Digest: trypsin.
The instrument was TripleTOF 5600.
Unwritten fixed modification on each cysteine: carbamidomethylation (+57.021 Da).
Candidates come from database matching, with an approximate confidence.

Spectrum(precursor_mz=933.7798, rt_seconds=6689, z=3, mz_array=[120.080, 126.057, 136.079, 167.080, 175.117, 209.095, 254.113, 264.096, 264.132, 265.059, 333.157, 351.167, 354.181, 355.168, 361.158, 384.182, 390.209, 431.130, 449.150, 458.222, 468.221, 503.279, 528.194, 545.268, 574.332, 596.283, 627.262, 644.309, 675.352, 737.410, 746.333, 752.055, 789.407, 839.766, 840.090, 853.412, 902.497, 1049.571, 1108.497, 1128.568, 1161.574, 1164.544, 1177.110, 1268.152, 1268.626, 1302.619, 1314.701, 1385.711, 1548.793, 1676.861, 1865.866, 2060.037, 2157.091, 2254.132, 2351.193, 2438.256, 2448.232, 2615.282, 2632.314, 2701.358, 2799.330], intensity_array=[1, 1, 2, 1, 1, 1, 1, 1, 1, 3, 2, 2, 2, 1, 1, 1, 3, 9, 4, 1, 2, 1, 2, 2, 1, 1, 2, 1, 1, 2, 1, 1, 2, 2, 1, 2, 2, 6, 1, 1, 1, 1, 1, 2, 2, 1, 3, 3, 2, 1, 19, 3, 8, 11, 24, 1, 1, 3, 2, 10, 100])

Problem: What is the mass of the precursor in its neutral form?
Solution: 2798.318 Da, which is the difference m/z − 1.00728 multiplied by 3.

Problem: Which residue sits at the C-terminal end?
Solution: R, that is, arginine.

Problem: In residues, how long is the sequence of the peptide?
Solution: A total of 26 residues.

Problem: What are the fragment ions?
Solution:
175.117 → y1 +R
390.209 → y3 +SQ
574.332 → y5 +AL
789.407 → y7 +NT
902.497 → y8 +L
1049.571 → y9 +F
1314.701 → y11 +HQ
1385.711 → y12 +A
1548.793 → y13 +Y
1676.861 → y14 +Q
2060.037 → y19
2157.091 → y20 +P
2254.132 → y21 +P
2351.193 → y22 +P
2438.256 → y23 +S
1268.152 → y24 2+ +P
265.059 → b2 +PS(ph)
449.150 → b4 +PS
167.080 → b2-H3PO4
264.132 → b3-H3PO4
351.167 → b4-H3PO4
431.130 → b4-H2O
528.194 → b5-H2O
545.268 → b6-H3PO4
2799.330 → precursor
120.080 → immonium F

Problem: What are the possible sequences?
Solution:
1. PS(ph)PSPPPPASGAQYAHQFLNTALSQR (secure, 99%)

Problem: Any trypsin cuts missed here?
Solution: Zero missed sites.

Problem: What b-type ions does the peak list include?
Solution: b2 and b4.

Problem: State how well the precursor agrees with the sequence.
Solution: Calculated m/z 933.7799 implies an error of -0.1 ppm.

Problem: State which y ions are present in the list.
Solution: y1, y3, y5, y7, y8, y9, y11, y12, y13, y14, y19, y20, y21, y22, y23 and y24.